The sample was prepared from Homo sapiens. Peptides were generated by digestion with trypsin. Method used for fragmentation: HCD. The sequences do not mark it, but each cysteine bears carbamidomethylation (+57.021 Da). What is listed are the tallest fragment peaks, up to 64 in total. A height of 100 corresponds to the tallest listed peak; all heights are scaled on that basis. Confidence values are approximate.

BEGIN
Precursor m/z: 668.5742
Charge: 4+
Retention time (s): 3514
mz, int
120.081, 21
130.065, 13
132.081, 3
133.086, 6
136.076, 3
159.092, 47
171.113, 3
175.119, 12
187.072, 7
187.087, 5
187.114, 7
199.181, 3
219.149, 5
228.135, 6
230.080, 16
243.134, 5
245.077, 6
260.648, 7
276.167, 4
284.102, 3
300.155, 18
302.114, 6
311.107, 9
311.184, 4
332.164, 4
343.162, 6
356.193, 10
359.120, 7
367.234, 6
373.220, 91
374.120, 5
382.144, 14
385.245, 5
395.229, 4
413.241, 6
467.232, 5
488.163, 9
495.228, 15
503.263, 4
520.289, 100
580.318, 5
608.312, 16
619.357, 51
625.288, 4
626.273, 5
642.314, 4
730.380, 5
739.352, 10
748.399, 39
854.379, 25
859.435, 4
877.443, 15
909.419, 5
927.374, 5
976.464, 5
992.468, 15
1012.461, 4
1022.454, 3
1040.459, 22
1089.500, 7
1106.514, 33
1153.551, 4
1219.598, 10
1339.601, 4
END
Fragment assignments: y1 +R = 175.119; y2 +T = 276.167; y3 +P = 373.220; y3^2+ = 187.114; y4 +F = 520.289; y4^2+ = 260.648; y5 +V = 619.357; y6 +E = 748.399; y7 +E = 877.443; y8 +D = 992.468; y9 +N = 1106.514; y10 +I = 1219.598; b2 +YM(ox) = 311.107; b3 +A = 382.144; b4 +L = 495.228; b5 +L = 608.312; b6 +M = 739.352; b7 +D = 854.379; b8 +W = 1040.459; b9 +I = 1153.551; b11 +EG = 1339.601; y3-17 = 356.193; y4-17 = 503.263; y7-18 = 859.435; b8-64 = 976.464; b8-18 = 1022.454; a4 = 467.232; a5 = 580.318; a8 = 1012.461; internal GL = 171.113; internal EG = 187.072; internal IN = 228.135; internal ND = 230.080; internal IE = 243.134; internal DE = 245.077; internal IEG = 300.155; internal DW = 302.114; internal M(ox)AL = 332.164; internal IND = 343.162; internal NDE = 359.120; internal DEE = 374.120; internal IEGL = 413.241; internal NDEE = 488.163; immonium F = 120.081; immonium Y = 136.076; immonium W = 159.092
Leading candidate: YM(ox)ALLMDWIEGLINDEEVFPTR (almost certain)
Molecular formula: C121H183N27O37S2 | Precursor error: -1.2 ppm | From protein: MOB kinase activator 3C (MOB3C, Q70IA8) | Protein positions: 117-138 | Precursor neutral mass: 2670.268 Da | Residues whose order the peaks leave open: Y1-M2, E10-G11